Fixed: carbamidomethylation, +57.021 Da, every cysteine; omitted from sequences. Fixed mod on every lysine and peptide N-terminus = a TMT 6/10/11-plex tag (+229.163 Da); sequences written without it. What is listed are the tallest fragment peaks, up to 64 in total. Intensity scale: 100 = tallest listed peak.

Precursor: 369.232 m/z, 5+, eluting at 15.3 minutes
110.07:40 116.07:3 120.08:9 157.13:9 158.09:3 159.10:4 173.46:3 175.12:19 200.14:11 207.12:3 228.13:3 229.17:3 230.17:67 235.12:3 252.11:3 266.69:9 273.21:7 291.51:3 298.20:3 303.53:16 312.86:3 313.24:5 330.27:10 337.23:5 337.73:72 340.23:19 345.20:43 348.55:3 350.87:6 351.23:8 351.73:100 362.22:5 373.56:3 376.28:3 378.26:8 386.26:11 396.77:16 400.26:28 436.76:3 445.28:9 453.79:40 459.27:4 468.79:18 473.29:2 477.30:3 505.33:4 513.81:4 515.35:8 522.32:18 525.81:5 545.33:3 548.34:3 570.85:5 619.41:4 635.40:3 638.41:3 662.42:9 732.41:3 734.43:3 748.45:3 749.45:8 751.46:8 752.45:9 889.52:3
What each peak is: 175.12 (y1 +R), 266.69 (y2²⁺ +K), 340.23 (y3²⁺ +F), 396.77 (y4²⁺ +I), 453.79 (y5²⁺ +N), 522.32 (y6²⁺ +H), 348.55 (y6³⁺), 570.85 (y7²⁺ +P), 345.20 (b1 +D), 351.73 (b2²⁺ +K), 400.26 (b3²⁺ +P), 468.79 (b4²⁺ +H), 312.86 (b4³⁺), 525.81 (b5²⁺ +N), 350.87 (b5³⁺), 158.09 (y1-NH3), 515.35 (y2-NH3), 662.42 (y3-NH3), 445.28 (y5-NH3²⁺), 513.81 (y6-NH3²⁺), 200.14 (int NI-CO), 207.12 (int PH-CO), 228.13 (int NI), 235.12 (int PH), 252.11 (int HN), 505.33 (int FK), 110.07 (immonium H), 120.08 (immonium F), 230.17 (tag ion)
First choice: DKPHNIFKR
Match confidence: almost certain, 99%
Modifications: only the fixed ones; Monoisotopic mass: 1841.1244 Da; Share of listed intensity explained: 68%; Bond coverage: 8 of 8; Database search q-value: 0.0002; Source protein: DnaJ homolog subfamily B member 1 (DNAJB1, P25685); Protein's organism: Homo sapiens

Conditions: The sample originates from Homo sapiens. Conditions of this sample: material: sperm from semen; clinical group: normal. Peptides were generated by digestion with trypsin. These are HCD spectra acquired on Orbitrap Fusion.